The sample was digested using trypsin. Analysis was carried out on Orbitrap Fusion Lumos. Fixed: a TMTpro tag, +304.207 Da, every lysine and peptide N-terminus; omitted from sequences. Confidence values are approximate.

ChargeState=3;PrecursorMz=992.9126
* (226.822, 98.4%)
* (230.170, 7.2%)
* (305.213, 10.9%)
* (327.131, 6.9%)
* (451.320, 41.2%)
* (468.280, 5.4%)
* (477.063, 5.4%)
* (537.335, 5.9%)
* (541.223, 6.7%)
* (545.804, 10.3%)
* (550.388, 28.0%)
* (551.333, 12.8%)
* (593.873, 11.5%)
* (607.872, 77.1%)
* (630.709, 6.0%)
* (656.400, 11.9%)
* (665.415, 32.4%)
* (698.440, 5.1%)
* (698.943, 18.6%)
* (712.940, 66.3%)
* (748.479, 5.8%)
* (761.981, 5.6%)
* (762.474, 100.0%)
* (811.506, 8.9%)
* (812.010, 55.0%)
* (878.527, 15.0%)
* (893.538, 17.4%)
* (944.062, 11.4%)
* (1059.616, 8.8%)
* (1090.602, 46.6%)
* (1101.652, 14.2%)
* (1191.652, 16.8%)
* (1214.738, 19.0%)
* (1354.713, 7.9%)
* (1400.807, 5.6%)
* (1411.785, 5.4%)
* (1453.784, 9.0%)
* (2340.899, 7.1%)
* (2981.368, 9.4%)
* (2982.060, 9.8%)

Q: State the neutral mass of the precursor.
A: 2975.716 Da = 3 × (m/z − 1.00728).

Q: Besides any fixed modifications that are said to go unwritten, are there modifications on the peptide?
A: Nope.

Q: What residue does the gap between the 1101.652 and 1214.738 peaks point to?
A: That is a gap of 113.086, so it matches leucine or isoleucine (L/I) (residue mass 113.084).

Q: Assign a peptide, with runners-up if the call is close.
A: YNSKLPIVVYTPDNVDVK
Confidence in the match: very strong, 99%

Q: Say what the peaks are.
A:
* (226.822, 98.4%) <none>
* (230.170, 7.2%) <none>
* (305.213, 10.9%) <whole tag>
* (327.131, 6.9%) <int. PDN>
* (451.320, 41.2%) <y1>
* (468.280, 5.4%) <b1>
* (477.063, 5.4%) <none>
* (537.335, 5.9%) <none>
* (541.223, 6.7%) <int. PDNVD>
* (545.804, 10.3%) <y7++>
* (550.388, 28.0%) <y2>
* (551.333, 12.8%) <b4++>
* (593.873, 11.5%) <none>
* (607.872, 77.1%) <b5++>
* (630.709, 6.0%) <none>
* (656.400, 11.9%) <b6++>
* (665.415, 32.4%) <y3>
* (698.440, 5.1%) <none>
* (698.943, 18.6%) <none>
* (712.940, 66.3%) <b7++>
* (748.479, 5.8%) <none>
* (761.981, 5.6%) <none>
* (762.474, 100.0%) <b8++>
* (811.506, 8.9%) <none>
* (812.010, 55.0%) <b9++>
* (878.527, 15.0%) <y5>
* (893.538, 17.4%) <b10++>
* (944.062, 11.4%) <b11++>
* (1059.616, 8.8%) <none>
* (1090.602, 46.6%) <y7>
* (1101.652, 14.2%) <b4>
* (1191.652, 16.8%) <y8>
* (1214.738, 19.0%) <b5>
* (1354.713, 7.9%) <y9>
* (1400.807, 5.6%) <none>
* (1411.785, 5.4%) <none>
* (1453.784, 9.0%) <y10>
* (2340.899, 7.1%) <none>
* (2981.368, 9.4%) <none>
* (2982.060, 9.8%) <none>

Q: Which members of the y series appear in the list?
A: y1, y2, y3, y5, y7, y8, y9 and y10.

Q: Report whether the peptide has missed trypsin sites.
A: 1 altogether: after K4.